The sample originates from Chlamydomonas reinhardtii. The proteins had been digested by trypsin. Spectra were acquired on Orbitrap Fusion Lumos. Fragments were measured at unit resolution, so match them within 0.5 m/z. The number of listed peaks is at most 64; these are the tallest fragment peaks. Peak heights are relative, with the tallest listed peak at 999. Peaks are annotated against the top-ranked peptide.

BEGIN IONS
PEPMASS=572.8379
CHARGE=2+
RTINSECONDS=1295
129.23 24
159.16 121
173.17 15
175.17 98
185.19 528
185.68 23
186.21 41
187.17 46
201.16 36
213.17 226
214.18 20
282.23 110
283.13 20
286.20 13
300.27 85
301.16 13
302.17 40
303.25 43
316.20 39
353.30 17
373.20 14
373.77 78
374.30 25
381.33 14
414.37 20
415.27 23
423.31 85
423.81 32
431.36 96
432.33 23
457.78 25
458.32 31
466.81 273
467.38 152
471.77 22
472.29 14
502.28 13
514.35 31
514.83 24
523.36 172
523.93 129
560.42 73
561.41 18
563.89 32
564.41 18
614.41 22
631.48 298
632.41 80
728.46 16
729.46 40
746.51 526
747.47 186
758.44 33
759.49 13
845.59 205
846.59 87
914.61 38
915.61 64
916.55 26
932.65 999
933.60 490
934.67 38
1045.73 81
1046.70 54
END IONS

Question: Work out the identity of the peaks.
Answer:
* 175.17 = y(1)
* 303.25 = y(2)
* 431.36 = y(3)
* 560.42 = y(4)
* 631.48 = y(5)
* 316.20 = y(5)^2
* 746.51 = y(6)
* 373.77 = y(6)^2
* 845.59 = y(7)
* 423.31 = y(7)^2
* 932.65 = y(8)
* 466.81 = y(8)^2
* 1045.73 = y(9)
* 523.36 = y(9)^2
* 213.17 = b(2)
* 300.27 = b(3)
* 514.35 = b(5)
* 614.41 = y(5)-17
* 728.46 = y(6)-18
* 729.46 = y(6)-17
* 914.61 = y(8)-18
* 915.61 = y(8)-17
* 282.23 = b(3)-18
* 381.33 = b(4)-18
* 185.19 = a(2)
* 563.89 = precursor-18^2
* 432.33 = y(3) M+1
* 561.41 = y(4) M+1
* 632.41 = y(5) M+1
* 747.47 = y(6) M+1
* 846.59 = y(7) M+1
* 916.55 = y(8)-17 M+1
* 933.60 = y(8) M+1
* 1046.70 = y(9) M+1

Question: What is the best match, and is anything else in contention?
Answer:
#1 VLSVDAEKKR (prob. 0.99)

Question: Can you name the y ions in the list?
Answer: y1, y2, y3, y4, y5, y6, y7, y8 and y9.

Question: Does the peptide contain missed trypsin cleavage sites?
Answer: 2, after K8 and K9.

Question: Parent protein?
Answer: Polyprotein of EF-Ts, chloroplastic (PETs, A8J637), residues 118 to 127 (other genes whose proteins hold it: 2).